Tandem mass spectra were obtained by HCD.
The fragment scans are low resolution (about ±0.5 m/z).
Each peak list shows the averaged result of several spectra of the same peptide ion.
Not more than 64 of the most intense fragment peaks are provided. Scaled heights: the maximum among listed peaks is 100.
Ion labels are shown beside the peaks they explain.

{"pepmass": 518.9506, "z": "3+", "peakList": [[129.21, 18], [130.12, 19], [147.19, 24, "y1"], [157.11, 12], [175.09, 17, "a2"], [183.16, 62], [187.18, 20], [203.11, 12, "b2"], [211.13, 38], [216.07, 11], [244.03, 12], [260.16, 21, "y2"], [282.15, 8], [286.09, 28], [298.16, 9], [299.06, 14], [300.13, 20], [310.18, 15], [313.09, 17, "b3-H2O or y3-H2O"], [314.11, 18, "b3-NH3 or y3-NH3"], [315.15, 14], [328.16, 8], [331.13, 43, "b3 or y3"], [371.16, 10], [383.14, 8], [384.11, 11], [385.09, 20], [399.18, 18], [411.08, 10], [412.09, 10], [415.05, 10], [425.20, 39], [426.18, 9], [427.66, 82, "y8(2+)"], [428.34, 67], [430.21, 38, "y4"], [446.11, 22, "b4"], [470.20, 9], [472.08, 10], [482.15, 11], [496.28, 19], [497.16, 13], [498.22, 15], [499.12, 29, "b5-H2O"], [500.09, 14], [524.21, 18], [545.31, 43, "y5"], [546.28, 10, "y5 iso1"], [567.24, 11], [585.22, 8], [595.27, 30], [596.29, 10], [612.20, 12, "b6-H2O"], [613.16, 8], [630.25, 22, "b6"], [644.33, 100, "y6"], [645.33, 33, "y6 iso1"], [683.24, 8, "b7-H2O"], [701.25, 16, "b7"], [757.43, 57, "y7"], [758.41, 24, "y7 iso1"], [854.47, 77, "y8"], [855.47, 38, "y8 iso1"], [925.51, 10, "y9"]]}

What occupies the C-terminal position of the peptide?
K (lysine).

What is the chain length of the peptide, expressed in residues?
Length: 15 residues.

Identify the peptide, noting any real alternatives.
DSQDALAPLVDVALK (very strong, 99%)

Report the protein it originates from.
Phosphoglucomutase, cytoplasmic 1 (P93804), residues 552 to 566.

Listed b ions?
b2, b4, b6 and b7.

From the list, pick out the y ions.
y1, y2, y4, y5, y6, y7, y8 and y9.